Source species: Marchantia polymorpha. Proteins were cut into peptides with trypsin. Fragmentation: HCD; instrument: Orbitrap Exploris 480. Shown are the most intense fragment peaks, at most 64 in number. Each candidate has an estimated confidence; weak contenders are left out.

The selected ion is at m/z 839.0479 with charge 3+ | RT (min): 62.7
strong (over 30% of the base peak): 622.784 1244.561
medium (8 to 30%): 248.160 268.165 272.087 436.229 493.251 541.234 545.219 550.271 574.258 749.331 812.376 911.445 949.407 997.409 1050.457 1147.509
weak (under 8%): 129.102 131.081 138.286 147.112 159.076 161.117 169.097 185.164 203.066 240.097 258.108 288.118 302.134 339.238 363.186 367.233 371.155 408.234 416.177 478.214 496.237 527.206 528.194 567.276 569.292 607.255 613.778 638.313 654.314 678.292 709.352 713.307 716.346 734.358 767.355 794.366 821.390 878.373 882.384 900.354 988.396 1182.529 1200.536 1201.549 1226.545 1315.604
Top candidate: SAEQEPAVVSDSAPPTAEAAEDDTK - firm, 99%
Matched intensity: 73%
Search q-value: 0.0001
Order taken from the database: S1-A2, P6-A7, S10-S12
Annotation:
  129.102 y(1)-18
  131.081 a(2)
  147.112 y(1)
  159.076 b(2)
  169.097 int(PA)
  203.066 int(SD)
  240.097 int(EQ-18)
  248.160 y(2)
  258.108 int(EQ)
  268.165 int(PAV)
  288.118 b(3)
  302.134 int(VSD)
  363.186 y(3)
  367.233 int(PAVV)
  371.155 int(DSAP)
  416.177 b(4)
  478.214 y(4)
  496.237 int(PPTAE)
  527.206 b(5)-18
  528.194 b(5)-17
  545.219 b(5)
  567.276 int(PPTAEA)
  569.292 int(PAVVSD)
  574.258 y(11)(2+)
  607.255 y(5)
  613.778 y(12)-18(2+)
  622.784 y(12)(2+)
  678.292 y(6)
  713.307 b(7)
  749.331 y(7)
  794.366 b(8)-18
  812.376 b(8)
  878.373 y(8)
  911.445 b(9)
  949.407 y(9)
  1050.457 y(10)
  1147.509 y(11)
  1182.529 b(12)-18
  1200.536 b(12)
  1201.549 b(12) M+1
  1226.545 y(12)-18
  1244.561 y(12)
  1315.604 y(13)